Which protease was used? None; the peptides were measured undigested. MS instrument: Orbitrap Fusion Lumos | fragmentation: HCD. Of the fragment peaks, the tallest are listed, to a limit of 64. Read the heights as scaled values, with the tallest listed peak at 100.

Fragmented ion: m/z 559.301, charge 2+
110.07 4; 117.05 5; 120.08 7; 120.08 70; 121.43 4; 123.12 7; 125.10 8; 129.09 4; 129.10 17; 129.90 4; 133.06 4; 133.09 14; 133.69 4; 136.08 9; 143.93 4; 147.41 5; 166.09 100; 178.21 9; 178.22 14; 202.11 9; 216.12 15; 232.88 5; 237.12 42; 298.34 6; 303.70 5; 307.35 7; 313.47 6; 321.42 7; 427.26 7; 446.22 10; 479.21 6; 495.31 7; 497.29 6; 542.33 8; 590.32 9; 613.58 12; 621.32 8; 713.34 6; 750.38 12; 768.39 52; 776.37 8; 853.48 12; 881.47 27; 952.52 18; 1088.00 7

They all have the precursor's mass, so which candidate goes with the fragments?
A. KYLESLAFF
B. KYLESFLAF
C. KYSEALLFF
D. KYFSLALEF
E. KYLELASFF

KYLESFLAF, candidate B.

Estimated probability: 99%
Fragment annotation:
- immonium F, 120.08
- immonium Y, 136.08
- y1, 166.09
- y2, 237.12
- b5, 621.32
- y6, 713.34
- b6-H2O, 750.38
- b6, 768.39
- a7, 853.48
- b7, 881.47
- b8, 952.52